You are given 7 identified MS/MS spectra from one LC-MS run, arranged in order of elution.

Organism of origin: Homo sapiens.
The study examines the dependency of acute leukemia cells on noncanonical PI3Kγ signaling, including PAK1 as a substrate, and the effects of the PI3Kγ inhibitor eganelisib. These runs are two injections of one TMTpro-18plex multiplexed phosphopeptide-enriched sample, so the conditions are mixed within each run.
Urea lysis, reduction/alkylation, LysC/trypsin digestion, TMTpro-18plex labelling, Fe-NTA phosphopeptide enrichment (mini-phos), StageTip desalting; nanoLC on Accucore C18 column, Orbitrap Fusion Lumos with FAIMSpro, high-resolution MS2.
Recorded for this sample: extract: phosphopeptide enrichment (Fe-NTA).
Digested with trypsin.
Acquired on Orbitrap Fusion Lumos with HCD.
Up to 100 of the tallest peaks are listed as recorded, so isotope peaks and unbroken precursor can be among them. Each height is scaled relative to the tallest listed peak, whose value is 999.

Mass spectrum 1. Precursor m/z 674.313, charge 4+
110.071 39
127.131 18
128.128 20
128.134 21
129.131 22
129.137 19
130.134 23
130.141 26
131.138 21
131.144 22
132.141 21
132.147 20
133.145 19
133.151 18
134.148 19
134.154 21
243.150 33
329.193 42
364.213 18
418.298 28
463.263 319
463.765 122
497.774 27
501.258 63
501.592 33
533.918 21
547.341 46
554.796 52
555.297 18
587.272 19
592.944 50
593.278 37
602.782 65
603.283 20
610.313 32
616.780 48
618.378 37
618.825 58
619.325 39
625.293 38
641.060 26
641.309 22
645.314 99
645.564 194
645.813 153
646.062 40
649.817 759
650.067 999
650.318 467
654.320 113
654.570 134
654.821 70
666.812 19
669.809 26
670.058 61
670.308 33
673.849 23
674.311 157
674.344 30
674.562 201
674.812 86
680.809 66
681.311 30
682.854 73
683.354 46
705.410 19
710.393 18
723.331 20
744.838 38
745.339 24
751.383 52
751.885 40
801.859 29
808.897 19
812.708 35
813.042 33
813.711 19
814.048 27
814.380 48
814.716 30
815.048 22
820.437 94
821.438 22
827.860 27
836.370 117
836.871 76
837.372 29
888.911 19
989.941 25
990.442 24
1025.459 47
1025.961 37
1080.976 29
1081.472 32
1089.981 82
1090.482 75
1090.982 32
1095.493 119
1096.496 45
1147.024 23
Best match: (+304.21)-LEASDC(+57.02)DHQQNS(+79.97)PTLERPGR
Certainty: 0.99
Theoretical neutral mass: 2693.2189 Da
Intensity explained: 77%
Cleavages seen: 14 of 19
Source protein: Nicotinamide/nicotinic acid mononucleotide adenylyltransferase 1 (NMNAT1, Q9HAN9)
Annotation:
mz,ion
329.193,y3
243.150,y4 2+
364.213,y6 2+
463.263,y8 2+
533.918,y13 3+
418.298,b1
547.341,b2
618.378,b3
705.410,b4
820.437,b5
1095.493,b7
616.780,b8 2+
680.809,b9 2+
744.838,b10 2+
801.859,b11 2+
710.393,y6-NH3
497.774,y9-H3PO4 2+
554.796,y10-H3PO4 2+
618.825,y11-H3PO4 2+
682.854,y12-H3PO4 2+
723.331,y12-NH3 2+
751.383,y13-H3PO4 2+
808.897,y14-H3PO4 2+
888.911,y15-H3PO4 2+
989.941,y17-H3PO4 2+
1025.459,y18-H3PO4 2+
1089.981,y19-H3PO4 2+
836.370,b12-H3PO4 2+
649.817,precursor-H3PO4 4+
669.809,precursor-H2O 4+
670.058,precursor-NH3 4+
674.311,precursor 4+
110.071,Imm-H
127.131,tag reporter
128.128,tag reporter
128.134,tag reporter
129.131,tag reporter
129.137,tag reporter
130.134,tag reporter
130.141,tag reporter
131.138,tag reporter
131.144,tag reporter
132.141,tag reporter
132.147,tag reporter
133.145,tag reporter
133.151,tag reporter
134.148,tag reporter
134.154,tag reporter
463.765,y8 2+ 13C
555.297,y10-H3PO4 2+ 13C
619.325,y11-H3PO4 2+ 13C
650.067,precursor-H3PO4 4+ 13C
650.318,precursor-H3PO4 4+ 13C2
670.308,precursor-NH3 4+ 13C
674.562,precursor 4+ 13C
674.812,precursor 4+ 13C2
681.311,b9 2+ 13C
683.354,y12-H3PO4 2+ 13C
745.339,b10 2+ 13C
751.885,y13-H3PO4 2+ 13C
821.438,b5 13C
836.871,b12-H3PO4 2+ 13C
837.372,b12-H3PO4 2+ 13C2
990.442,y17-H3PO4 2+ 13C
1025.961,y18-H3PO4 2+ 13C
1090.482,y19-H3PO4 2+ 13C
1090.982,y19-H3PO4 2+ 13C2
1096.496,b7 13C

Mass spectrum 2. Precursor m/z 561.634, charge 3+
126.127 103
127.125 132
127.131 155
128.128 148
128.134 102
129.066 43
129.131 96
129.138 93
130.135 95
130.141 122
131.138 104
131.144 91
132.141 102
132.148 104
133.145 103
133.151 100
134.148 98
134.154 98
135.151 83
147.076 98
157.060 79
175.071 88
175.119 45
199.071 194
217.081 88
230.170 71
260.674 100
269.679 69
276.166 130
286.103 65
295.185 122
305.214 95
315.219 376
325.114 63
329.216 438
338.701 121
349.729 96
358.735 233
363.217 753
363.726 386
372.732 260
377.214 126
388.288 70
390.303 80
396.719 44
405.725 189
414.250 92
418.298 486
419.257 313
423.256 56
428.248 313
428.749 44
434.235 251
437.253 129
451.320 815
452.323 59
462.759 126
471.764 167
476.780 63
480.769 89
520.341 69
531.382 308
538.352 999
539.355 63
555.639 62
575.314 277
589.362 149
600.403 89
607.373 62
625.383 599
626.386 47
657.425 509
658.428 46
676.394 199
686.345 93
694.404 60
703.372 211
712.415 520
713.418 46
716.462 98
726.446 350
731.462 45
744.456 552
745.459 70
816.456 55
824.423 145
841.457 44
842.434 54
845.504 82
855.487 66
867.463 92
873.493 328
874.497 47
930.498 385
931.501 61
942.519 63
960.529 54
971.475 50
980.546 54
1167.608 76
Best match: (+304.21)-LLS(+79.97)GSESSSK(+304.21)
Certainty: 0.99
Theoretical neutral mass: 1681.8785 Da
Intensity explained: 54%
Cleavages seen: 7 of 9
Source protein: Protein FAM133B (FAM133B, Q5BKY9)
Annotation:
mz,ion
451.320,y1
538.352,y2
269.679,y2 2+
625.383,y3
712.415,y4
841.457,y5
418.298,b1
531.382,b2
842.434,b5
971.475,b6
520.341,y2-H2O
260.674,y2-H2O 2+
607.373,y3-H2O
694.404,y4-H2O
1167.608,y9-H3PO4
600.403,b3-H3PO4
657.425,b4-H3PO4
744.456,b5-H3PO4
824.423,b5-H2O
873.493,b6-H3PO4
960.529,b7-H3PO4
390.303,a1
147.076,internal SS-CO
157.060,internal SS-H2O
175.071,internal SS
199.071,internal SE-H2O
217.081,internal SE
305.214,cleaved tag
126.127,tag reporter
127.125,tag reporter
127.131,tag reporter
128.128,tag reporter
128.134,tag reporter
129.131,tag reporter
129.138,tag reporter
130.135,tag reporter
130.141,tag reporter
131.138,tag reporter
131.144,tag reporter
132.141,tag reporter
132.148,tag reporter
133.145,tag reporter
133.151,tag reporter
134.148,tag reporter
134.154,tag reporter
135.151,tag reporter
452.323,y1 13C
539.355,y2 13C
626.386,y3 13C
658.428,b4-H3PO4 13C
713.418,y4 13C
745.459,b5-H3PO4 13C
874.497,b6-H3PO4 13C

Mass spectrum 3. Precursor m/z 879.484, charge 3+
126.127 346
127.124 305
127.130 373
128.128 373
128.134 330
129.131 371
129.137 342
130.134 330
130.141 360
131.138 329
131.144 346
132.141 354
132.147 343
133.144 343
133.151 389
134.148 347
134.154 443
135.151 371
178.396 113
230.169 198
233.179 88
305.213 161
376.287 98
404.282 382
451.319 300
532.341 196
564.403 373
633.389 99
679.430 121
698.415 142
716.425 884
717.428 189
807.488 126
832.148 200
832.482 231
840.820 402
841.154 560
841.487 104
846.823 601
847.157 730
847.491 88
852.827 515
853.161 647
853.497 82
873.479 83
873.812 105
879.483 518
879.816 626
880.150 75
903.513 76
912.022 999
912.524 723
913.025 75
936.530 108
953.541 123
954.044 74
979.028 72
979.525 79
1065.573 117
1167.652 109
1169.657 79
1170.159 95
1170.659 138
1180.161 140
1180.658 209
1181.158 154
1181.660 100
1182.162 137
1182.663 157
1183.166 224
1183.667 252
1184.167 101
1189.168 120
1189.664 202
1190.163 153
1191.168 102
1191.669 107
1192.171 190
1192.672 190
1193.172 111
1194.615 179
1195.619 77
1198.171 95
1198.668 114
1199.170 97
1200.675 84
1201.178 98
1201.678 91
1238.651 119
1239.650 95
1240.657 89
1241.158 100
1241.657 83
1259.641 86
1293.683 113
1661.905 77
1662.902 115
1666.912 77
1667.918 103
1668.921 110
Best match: (+304.21)-VQTT(+79.97)PK(+304.21)VEEEQDLK(+304.21)
Certainty: 0.99
Theoretical neutral mass: 2635.4291 Da
Intensity explained: 65%
Cleavages seen: 12 of 13
Source protein: Formin-binding protein 4 (FNBP4, Q8N3X1)
Annotation:
mz,ion
451.319,y1
564.403,y2
679.430,y3
807.488,y4
936.530,y5
1065.573,y6
1194.615,y7
1293.683,y8
912.022,y10 2+
404.282,b1
532.341,b2
633.389,b3
903.513,y10-NH3 2+
953.541,y11-H3PO4 2+
716.425,b4-H3PO4
376.287,a1
846.823,precursor-H3PO4 3+
873.479,precursor-H2O 3+
879.483,precursor 3+
305.213,cleaved tag
126.127,tag reporter
127.124,tag reporter
127.130,tag reporter
128.128,tag reporter
128.134,tag reporter
129.131,tag reporter
129.137,tag reporter
130.134,tag reporter
130.141,tag reporter
131.138,tag reporter
131.144,tag reporter
132.141,tag reporter
132.147,tag reporter
133.144,tag reporter
133.151,tag reporter
134.148,tag reporter
134.154,tag reporter
135.151,tag reporter
717.428,b4-H3PO4 13C
847.157,precursor-H3PO4 3+ 13C
847.491,precursor-H3PO4 3+ 13C2
873.812,precursor-H2O 3+ 13C
879.816,precursor 3+ 13C
880.150,precursor 3+ 13C2
912.524,y10 2+ 13C
913.025,y10 2+ 13C2
954.044,y11-H3PO4 2+ 13C
1195.619,y7 13C

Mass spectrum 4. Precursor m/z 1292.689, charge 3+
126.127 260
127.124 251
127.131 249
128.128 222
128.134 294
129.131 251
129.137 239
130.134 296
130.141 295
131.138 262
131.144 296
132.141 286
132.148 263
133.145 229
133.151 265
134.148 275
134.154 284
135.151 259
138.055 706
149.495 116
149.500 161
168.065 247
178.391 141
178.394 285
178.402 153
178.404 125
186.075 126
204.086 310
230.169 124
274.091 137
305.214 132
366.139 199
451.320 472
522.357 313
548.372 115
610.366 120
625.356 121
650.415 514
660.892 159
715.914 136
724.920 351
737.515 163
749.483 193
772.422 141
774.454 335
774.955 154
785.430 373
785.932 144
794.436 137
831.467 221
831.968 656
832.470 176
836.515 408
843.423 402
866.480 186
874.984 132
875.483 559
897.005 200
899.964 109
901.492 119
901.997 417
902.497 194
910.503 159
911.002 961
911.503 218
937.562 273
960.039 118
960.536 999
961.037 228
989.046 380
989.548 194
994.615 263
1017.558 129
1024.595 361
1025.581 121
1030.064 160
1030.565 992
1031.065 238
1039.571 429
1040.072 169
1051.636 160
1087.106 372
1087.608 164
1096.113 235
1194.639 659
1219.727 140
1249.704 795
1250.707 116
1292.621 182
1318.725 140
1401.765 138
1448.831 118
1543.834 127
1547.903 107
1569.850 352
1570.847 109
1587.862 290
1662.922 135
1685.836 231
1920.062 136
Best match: (+304.21)-K(+304.21)QEGPATQVDSAVGTLPATS(+79.97)PQSTSVQAK(+304.21)
Certainty: 0.98
Theoretical neutral mass: 3875.0499 Da
Intensity explained: 76%
Cleavages seen: 22 of 28
Source protein: Isoform 6 of Treacle protein (TCOF1, Q13428-6)
Annotation:
mz,ion
451.320,y1
522.357,y2
650.415,y3
749.483,y4
836.515,y5
937.562,y6
1024.595,y7
1249.704,y9
625.356,y9 2+
1685.836,y13
843.423,y13 2+
899.964,y14 2+
737.515,b1
994.615,b3
1051.636,b4
1219.727,b6
610.366,b6 2+
660.892,b7 2+
1448.831,b8
724.920,b8 2+
1547.903,b9
774.454,b9 2+
1662.922,b10
831.968,b10 2+
875.483,b11 2+
911.002,b12 2+
1920.062,b13
960.536,b13 2+
989.046,b14 2+
1039.571,b15 2+
1096.113,b16 2+
1318.725,y10-H3PO4
1587.862,y13-H3PO4
794.436,y13-H3PO4 2+
901.492,y15-H3PO4 2+
715.914,b8-H2O 2+
866.480,b11-H2O 2+
901.997,b12-H2O 2+
1030.565,b15-H2O 2+
1087.106,b16-H2O 2+
305.214,cleaved tag
126.127,tag reporter
127.124,tag reporter
127.131,tag reporter
128.128,tag reporter
128.134,tag reporter
129.131,tag reporter
129.137,tag reporter
130.134,tag reporter
130.141,tag reporter
131.138,tag reporter
131.144,tag reporter
132.141,tag reporter
132.148,tag reporter
133.145,tag reporter
133.151,tag reporter
134.148,tag reporter
134.154,tag reporter
135.151,tag reporter
774.955,b9 2+ 13C
832.470,b10 2+ 13C
902.497,b12-H2O 2+ 13C
911.503,b12 2+ 13C
961.037,b13 2+ 13C
989.548,b14 2+ 13C
1031.065,b15-H2O 2+ 13C
1040.072,b15 2+ 13C
1087.608,b16-H2O 2+ 13C
1250.707,y9 13C

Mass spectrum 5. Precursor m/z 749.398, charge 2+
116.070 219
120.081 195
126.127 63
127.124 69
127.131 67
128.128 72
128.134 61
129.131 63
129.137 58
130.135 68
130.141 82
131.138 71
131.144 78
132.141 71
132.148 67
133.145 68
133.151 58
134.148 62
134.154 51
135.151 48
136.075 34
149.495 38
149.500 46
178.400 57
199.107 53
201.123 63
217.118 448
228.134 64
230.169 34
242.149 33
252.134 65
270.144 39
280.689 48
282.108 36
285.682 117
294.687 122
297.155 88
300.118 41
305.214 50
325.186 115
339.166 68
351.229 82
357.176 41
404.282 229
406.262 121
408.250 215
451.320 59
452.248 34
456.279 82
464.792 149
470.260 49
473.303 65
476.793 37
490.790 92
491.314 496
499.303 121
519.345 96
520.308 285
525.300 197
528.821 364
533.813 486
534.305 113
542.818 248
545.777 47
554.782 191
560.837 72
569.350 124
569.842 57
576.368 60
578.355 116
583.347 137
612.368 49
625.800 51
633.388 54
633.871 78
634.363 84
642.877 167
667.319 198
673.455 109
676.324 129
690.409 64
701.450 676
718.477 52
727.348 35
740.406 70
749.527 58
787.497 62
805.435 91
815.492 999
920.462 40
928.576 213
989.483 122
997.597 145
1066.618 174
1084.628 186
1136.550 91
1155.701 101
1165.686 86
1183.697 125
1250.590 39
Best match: (+304.21)-VSPLNLS(+79.97)SVTP
Certainty: 0.95
Theoretical neutral mass: 1496.7812 Da
Intensity explained: 44%
Cleavages seen: 7 of 10
Source protein: Cell division cycle protein 23 homolog (CDC23, Q9UJX2)
Annotation:
mz,ion
116.070,y1
217.118,y2
404.282,b1
491.314,b2
701.450,b4
815.492,b5
928.576,b6
199.107,y2-H2O
473.303,b2-H2O
997.597,b7-H3PO4
1084.628,b8-H3PO4
1183.697,b9-H3PO4
673.455,a4
787.497,a5
325.186,internal PLN
305.214,cleaved tag
126.127,tag reporter
127.124,tag reporter
127.131,tag reporter
128.128,tag reporter
128.134,tag reporter
129.131,tag reporter
129.137,tag reporter
130.135,tag reporter
130.141,tag reporter
131.138,tag reporter
131.144,tag reporter
132.141,tag reporter
132.148,tag reporter
133.145,tag reporter
133.151,tag reporter
134.148,tag reporter
134.154,tag reporter
135.151,tag reporter

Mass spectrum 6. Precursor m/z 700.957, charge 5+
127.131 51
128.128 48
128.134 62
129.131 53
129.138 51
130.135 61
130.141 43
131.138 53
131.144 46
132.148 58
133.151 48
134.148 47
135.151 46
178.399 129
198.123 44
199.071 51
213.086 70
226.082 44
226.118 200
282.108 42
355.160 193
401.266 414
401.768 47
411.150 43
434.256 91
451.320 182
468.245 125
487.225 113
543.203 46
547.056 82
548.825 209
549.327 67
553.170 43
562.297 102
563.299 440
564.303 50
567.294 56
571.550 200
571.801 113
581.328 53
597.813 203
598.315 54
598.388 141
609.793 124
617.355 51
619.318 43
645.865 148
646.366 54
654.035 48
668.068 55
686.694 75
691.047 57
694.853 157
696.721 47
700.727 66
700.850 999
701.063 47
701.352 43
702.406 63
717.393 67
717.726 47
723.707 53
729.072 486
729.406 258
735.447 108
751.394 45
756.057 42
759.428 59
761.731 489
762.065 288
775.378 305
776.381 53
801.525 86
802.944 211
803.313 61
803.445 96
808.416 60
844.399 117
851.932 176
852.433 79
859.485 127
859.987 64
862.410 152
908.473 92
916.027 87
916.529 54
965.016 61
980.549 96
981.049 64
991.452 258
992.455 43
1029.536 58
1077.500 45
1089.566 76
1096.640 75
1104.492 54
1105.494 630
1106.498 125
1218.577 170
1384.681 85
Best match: (+304.21)-EEPDSENIPQELLSNLGHPES(+79.97)PPRK(+304.21)
Certainty: 0.99
Theoretical neutral mass: 3499.7481 Da
Intensity explained: 66%
Cleavages seen: 17 of 24
Source protein: S-phase kinase-associated protein 2 (SKP2, Q13309)
Annotation:
mz,ion
451.320,y1
801.525,y4
401.266,y4 2+
597.813,y7 2+
694.853,y9 2+
751.394,y10 2+
808.416,y11 2+
851.932,y12 2+
908.473,y13 2+
965.016,y14 2+
1029.536,y15 2+
686.694,y15 3+
761.731,y17 3+
434.256,b1
563.299,b2
775.378,b4
862.410,b5
991.452,b6
1105.494,b7
1218.577,b8
1096.640,y7-H3PO4
548.825,y7-H3PO4 2+
617.355,y8-H3PO4 2+
645.865,y9-H3PO4 2+
759.428,y11-H3PO4 2+
802.944,y12-H3PO4 2+
859.485,y13-H3PO4 2+
916.027,y14-H3PO4 2+
980.549,y15-H3PO4 2+
844.399,b5-H2O
1077.500,a7
198.123,internal PQ-CO
213.086,internal PD
226.118,internal PQ
355.160,internal PQE
468.245,internal IPQE
543.203,internal PDSEN
581.328,internal PQELL
127.131,tag reporter
128.128,tag reporter
128.134,tag reporter
129.131,tag reporter
129.138,tag reporter
130.135,tag reporter
130.141,tag reporter
131.138,tag reporter
131.144,tag reporter
132.148,tag reporter
133.151,tag reporter
134.148,tag reporter
135.151,tag reporter
401.768,y4 2+ 13C
549.327,y7-H3PO4 2+ 13C
564.303,b2 13C
598.315,y7 2+ 13C
646.366,y9-H3PO4 2+ 13C
762.065,y17 3+ 13C
776.381,b4 13C
803.445,y12-H3PO4 2+ 13C
852.433,y12 2+ 13C
859.987,y13-H3PO4 2+ 13C
916.529,y14-H3PO4 2+ 13C
981.049,y15-H3PO4 2+ 13C
992.455,b6 13C
1106.498,b7 13C

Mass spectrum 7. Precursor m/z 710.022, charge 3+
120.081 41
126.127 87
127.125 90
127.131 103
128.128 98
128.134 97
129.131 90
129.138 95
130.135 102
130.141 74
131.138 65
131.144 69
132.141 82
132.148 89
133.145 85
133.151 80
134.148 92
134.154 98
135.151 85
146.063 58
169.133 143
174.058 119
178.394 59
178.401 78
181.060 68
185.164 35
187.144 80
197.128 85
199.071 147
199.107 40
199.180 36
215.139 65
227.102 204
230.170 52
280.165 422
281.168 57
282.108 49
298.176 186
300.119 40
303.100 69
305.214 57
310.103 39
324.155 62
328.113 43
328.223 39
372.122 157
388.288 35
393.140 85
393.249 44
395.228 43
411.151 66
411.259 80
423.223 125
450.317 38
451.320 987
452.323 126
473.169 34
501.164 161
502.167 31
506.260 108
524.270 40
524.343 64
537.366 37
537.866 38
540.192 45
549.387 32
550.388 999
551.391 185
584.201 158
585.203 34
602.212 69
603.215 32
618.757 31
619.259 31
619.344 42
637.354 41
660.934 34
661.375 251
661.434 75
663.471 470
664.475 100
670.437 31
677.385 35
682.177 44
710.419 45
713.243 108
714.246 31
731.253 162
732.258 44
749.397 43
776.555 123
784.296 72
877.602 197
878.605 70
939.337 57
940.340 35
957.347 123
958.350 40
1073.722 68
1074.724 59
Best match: (+42.01)-MES(+79.97)ETEPEPVTLLVK(+304.21)
Certainty: 0.98
Theoretical neutral mass: 2127.0383 Da
Intensity explained: 77%
Cleavages seen: 8 of 14
Source protein: Homocysteine-responsive endoplasmic reticulum-resident ubiquitin-like domain member 1 protein (HERPUD1, Q15011)
Annotation:
mz,ion
451.320,y1
550.388,y2
663.471,y3
776.555,y4
877.602,y5
1073.722,y7
537.366,y7 2+
174.058,b1
303.100,b2
372.122,b3-H3PO4
501.164,b4-H3PO4
602.212,b5-H3PO4
682.177,b5-H2O
731.253,b6-H3PO4
957.347,b8-H3PO4
146.063,a1
169.133,internal PV-CO
187.144,internal TL-CO
197.128,internal PV
199.107,internal EP-CO
215.139,internal TL
227.102,internal EP
280.165,internal PVT-H2O
298.176,internal PVT
324.155,internal PEP
328.223,internal TLL
411.259,internal PVTL
423.223,internal PEPV
524.270,internal PEPVT
524.343,internal PVTLL
637.354,internal PEPVTL
305.214,cleaved tag
126.127,tag reporter
127.125,tag reporter
127.131,tag reporter
128.128,tag reporter
128.134,tag reporter
129.131,tag reporter
129.138,tag reporter
130.135,tag reporter
130.141,tag reporter
131.138,tag reporter
131.144,tag reporter
132.141,tag reporter
132.148,tag reporter
133.145,tag reporter
133.151,tag reporter
134.148,tag reporter
134.154,tag reporter
135.151,tag reporter
281.168,internal PVT-H2O 13C
452.323,y1 13C
502.167,b4-H3PO4 13C
537.866,y7 2+ 13C
551.391,y2 13C
603.215,b5-H3PO4 13C
664.475,y3 13C
732.258,b6-H3PO4 13C
878.605,y5 13C
958.350,b8-H3PO4 13C
1074.724,y7 13C